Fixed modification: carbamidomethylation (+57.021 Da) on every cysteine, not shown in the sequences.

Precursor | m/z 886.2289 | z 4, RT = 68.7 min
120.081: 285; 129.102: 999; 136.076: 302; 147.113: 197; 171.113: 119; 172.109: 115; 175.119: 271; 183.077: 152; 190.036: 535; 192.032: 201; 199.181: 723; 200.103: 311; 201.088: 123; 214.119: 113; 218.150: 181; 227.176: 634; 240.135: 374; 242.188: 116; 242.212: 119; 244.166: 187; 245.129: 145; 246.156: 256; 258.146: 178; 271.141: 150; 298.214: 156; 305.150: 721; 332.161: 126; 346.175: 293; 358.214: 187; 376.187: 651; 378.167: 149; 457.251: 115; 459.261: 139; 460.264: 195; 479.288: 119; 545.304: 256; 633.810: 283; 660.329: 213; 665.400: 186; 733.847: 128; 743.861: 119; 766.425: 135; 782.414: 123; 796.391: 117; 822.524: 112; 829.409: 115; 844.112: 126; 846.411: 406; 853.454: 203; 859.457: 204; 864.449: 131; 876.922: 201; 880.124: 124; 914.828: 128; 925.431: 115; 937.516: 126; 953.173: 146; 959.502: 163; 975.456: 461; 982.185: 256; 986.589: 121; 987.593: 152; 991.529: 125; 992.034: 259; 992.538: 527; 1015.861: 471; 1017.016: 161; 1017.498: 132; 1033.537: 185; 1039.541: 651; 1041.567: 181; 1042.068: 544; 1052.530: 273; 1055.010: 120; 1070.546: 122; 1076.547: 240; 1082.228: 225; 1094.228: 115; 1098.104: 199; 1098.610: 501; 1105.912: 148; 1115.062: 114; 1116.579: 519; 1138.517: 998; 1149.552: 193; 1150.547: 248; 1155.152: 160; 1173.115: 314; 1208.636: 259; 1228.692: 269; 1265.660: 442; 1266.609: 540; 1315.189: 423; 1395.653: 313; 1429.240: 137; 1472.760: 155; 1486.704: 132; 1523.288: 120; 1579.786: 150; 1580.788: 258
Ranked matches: {"ILAQATSDLVNAIKADAEGESDLENSRKLLSAAK": "99%"}
Elemental formula: C150H257N43O55; Calculated monoisotopic mass: 3540.8635 Da; Precursor error: +6.5 ppm; From protein: Talin-1 (TLN1, Q9Y490)
Labelled peaks: 129.102 (y1-H2O), 147.113 (y1), 199.181 (a2), 218.150 (y2), 227.176 (b2), 244.166 (y7 3+), 271.141 (int(AQA)), 298.214 (b3), 358.214 (y4-H2O), 665.400 (y12 2+), 766.425 (y14 2+), 782.414 (y22 3+), 844.112 (y24 3+), 859.457 (y16 2+), 914.828 (y26 3+), 953.173 (y27 3+), 959.502 (y18 2+), 982.185 (y28 3+), 1015.861 (y29 3+), 1017.016 (y19 2+), 1039.541 (y30 3+), 1052.530 (y20 2+), 1082.228 (y31 3+), 1105.912 (y32 3+), 1116.579 (y21 2+), 1173.115 (y22 2+), 1208.636 (y23 2+), 1265.660 (y24 2+), 1315.189 (y25 2+), 1429.240 (y27 2+), 1472.760 (y28 2+), 1523.288 (y29 2+)

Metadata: The sample was obtained from Homo sapiens. Recorded for this sample: clinical group: histologically normal; time: adult; material: natural killer cells; extract: basic reversed-phase peptide fractionation; method: basic reversed-phase fractionation, LTQ Orbitrap Elite; fraction: 27. The digesting enzyme was trypsin. The data were collected using HCD fragmentation.